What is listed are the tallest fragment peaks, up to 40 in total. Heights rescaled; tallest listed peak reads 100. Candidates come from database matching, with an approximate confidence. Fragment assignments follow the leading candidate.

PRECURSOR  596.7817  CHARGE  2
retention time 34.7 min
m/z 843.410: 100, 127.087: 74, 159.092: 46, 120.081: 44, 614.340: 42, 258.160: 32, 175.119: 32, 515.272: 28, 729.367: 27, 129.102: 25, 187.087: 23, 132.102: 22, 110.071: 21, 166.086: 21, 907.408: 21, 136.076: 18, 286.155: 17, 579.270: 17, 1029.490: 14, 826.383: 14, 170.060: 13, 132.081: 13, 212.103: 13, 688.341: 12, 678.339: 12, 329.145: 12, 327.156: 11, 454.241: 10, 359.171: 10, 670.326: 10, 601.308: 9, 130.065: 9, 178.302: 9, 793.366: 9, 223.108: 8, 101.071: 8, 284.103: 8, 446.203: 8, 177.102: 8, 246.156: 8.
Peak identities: 175.119 -> y1 +R, 246.156 -> y2 +A, 579.270 -> y4 +WM[+15.9949], 678.339 -> y5 +V, 793.366 -> y6 +D, 907.408 -> y7 +N, 286.155 -> b2 +VW, 515.272 -> y4-CH4SO, 614.340 -> y5-CH4SO, 729.367 -> y6-CH4SO, 843.410 -> y7-CH4SO, 1029.490 -> y8-CH4SO, 258.160 -> a2, 329.145 -> NDV internal, 159.092 -> immonium W
Assignment: VWNDVWM[+15.9949]AR
Conf.: 98%
Modifications: oxidation on M7; Elemental formula: C54H77N15O14S; Error: -0.6 ppm; Explained intensity: 50%; Cleavages seen: 6 of 8; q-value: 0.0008; Taxon: Scylla paramamosain; Observed mass: 1191.549 Da; Peptide ends: one end was not made by the enzyme

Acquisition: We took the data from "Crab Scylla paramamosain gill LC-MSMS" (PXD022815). Organism(s): Scylla paramamosain. Protease used: trypsin. Spectra were acquired by HCD fragmentation; the instrument was Orbitrap Fusion Lumos.